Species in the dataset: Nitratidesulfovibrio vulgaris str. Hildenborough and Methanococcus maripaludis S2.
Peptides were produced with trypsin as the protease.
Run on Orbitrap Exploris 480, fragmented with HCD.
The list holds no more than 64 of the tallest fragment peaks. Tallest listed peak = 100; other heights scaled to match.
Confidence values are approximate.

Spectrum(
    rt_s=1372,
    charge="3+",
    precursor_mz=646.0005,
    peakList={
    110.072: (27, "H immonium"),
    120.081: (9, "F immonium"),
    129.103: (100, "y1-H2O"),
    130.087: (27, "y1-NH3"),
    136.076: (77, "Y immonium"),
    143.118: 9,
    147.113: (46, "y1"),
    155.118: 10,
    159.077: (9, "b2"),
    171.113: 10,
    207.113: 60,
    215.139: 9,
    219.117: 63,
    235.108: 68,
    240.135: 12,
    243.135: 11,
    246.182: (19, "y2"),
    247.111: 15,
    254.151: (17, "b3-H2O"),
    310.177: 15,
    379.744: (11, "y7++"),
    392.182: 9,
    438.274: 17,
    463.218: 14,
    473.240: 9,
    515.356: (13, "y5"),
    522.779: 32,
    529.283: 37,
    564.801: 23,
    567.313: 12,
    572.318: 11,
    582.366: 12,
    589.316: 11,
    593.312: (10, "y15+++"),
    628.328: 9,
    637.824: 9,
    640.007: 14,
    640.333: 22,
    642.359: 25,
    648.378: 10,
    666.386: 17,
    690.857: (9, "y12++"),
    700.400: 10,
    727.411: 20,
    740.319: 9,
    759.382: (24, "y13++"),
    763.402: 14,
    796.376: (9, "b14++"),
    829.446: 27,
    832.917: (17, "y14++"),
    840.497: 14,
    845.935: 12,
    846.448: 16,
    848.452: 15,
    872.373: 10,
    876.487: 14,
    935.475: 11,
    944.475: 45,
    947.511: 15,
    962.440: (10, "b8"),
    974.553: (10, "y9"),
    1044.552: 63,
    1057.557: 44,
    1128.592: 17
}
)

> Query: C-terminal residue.
It is lysine (K).

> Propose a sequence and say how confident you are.
  GTLFHNYETDDKGIVVK | 0.99